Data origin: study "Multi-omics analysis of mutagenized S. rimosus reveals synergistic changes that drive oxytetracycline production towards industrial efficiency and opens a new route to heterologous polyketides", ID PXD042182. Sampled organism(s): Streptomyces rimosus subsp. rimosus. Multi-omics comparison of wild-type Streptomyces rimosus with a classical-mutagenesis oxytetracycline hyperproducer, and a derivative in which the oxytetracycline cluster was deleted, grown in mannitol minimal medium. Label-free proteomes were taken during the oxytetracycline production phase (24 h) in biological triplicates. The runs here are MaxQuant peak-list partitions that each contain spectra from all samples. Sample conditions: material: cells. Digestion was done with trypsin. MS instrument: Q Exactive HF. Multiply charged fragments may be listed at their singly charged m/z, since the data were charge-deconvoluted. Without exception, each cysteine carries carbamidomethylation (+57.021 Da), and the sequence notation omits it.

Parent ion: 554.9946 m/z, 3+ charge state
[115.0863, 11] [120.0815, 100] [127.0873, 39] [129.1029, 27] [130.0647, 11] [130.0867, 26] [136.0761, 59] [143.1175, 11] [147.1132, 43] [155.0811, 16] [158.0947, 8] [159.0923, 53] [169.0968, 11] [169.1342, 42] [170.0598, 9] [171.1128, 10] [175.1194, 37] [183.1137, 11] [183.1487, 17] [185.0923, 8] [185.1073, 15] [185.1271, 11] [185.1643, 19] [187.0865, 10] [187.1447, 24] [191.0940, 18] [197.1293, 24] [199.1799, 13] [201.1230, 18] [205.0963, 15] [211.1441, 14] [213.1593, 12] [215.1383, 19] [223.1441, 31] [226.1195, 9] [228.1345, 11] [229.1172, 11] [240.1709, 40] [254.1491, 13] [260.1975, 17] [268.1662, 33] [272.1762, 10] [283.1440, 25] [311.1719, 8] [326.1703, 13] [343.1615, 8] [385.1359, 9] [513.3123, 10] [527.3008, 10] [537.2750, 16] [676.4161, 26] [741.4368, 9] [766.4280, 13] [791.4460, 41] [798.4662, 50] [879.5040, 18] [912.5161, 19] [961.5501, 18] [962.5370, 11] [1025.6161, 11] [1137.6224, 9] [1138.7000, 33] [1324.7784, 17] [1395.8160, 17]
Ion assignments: 147.11 = y1 +K | 260.20 = y2 +I | 187.14 = y3++ +L | 1025.62 = y9 | 513.31 = y9++ | 1138.70 = y10 +L | 1324.78 = y11 +W | 1395.82 = y12 +A | 155.08 = b1 +[Delta:H(2)C(2)]-Q | 268.17 = b2 +L | 129.10 = y1-H2O | 130.09 = y1-NH3 | 127.09 = a1 | 240.17 = a2 | 159.09 = imm W
Candidate: [Delta:H(2)C(2)]-QLAWLVDRPNALIK
Chance of being right: 90%
Modifications: an acetaldehyde adduct on the N-terminus
Theoretical neutral mass: 1661.9617 Da
Matched intensity: 31%
Backbone bonds with an ion: 8 of 13
Protein's organism: Streptomyces rimosus
Observed mass: 1661.962 Da
Order not shown by the fragments: V6-A11